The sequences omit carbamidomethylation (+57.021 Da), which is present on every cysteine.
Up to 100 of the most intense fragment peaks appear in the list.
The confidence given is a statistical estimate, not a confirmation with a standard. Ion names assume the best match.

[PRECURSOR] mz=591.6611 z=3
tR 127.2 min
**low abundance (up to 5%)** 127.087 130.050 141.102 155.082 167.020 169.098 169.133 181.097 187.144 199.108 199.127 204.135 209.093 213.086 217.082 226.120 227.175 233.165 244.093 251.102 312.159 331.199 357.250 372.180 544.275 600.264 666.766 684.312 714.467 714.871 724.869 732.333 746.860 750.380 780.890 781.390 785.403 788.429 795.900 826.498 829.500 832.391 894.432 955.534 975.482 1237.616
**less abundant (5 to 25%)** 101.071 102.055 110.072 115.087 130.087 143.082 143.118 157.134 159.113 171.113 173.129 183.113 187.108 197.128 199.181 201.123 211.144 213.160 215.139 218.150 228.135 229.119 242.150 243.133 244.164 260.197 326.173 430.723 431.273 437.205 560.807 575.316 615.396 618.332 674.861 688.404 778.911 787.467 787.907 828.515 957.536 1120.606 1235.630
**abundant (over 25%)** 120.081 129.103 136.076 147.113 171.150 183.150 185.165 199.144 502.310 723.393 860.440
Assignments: 101.071: imm(Q) | 102.055: imm(E) | 129.103: y1-H2O | 130.087: y1-NH3 | 136.076: imm(Y) | 147.113: y1 | 171.150: a2 | 183.150: PL-CO internal | 185.165: VI-CO internal | 199.144: b2 | 201.123: VE-CO internal | 211.144: PL internal | 213.160: VI internal | 229.119: VE internal | 244.093: EN internal | 326.173: VEP internal | 431.273: y3 | 502.310: y4 | 560.807: y9^2+ | 615.396: y5 | 618.332: y10^2+ | 674.861: y11^2+ | 714.467: y6 | 714.871: y12-NH3^2+ | 723.393: y12^2+ | 778.911: y13-H2O^2+ | 787.907: y13^2+ | 828.515: y7 | 957.536: y8 | 1120.606: y9 | 1235.630: y10
Potential peptides:
1. VVEPLDYENVIAQRK: 99%
Modified residues: none
Formula: C79H129N21O25
Calculated mass: 1771.9468 Da
Precursor mass error: +8.2 ppm
Source protein: Dedicator of cytokinesis protein 11 (DOCK11, Q5JSL3)
Residues: 39-53
Organism: Homo sapiens
Measured neutral mass: 1771.961 Da
Stretches of unproven order: Q13-R14

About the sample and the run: Sample species: Homo sapiens. Sample details: method: Q Exactive, LC-MS/MS. Enzymatic digestion was performed using trypsin. The fragmentation method was HCD.